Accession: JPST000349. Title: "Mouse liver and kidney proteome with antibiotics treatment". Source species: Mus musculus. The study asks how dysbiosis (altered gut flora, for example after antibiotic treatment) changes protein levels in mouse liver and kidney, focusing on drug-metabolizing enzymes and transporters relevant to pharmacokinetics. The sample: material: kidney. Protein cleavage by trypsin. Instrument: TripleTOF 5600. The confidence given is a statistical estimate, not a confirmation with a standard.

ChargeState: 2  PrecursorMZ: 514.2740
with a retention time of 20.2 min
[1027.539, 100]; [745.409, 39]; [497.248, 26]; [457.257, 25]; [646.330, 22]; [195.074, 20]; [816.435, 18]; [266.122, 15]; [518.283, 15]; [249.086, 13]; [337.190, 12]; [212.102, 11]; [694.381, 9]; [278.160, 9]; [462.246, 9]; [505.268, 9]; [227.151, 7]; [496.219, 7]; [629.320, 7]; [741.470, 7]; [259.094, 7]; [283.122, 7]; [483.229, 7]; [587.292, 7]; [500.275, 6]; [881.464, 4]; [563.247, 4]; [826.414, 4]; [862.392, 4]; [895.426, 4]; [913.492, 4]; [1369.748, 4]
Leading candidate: NPAVQEEIK - firm, 99%
PTMs: none
Molecular formula: C44H74N12O16
Error: -1.1 ppm
Taxon: Mus musculus
Neutral mass: 1026.533 Da
What each peak is: b_2-NH3 (195.07), b_2 (212.10), y_8++ (457.26), y_4-H2O (500.28), precursor-H2O++ (505.27), y_4 (518.28), y_5-NH3 (629.32), y_5 (646.33), y_6 (745.41), y_7 (816.44), y_8 (913.49), precursor (1027.54)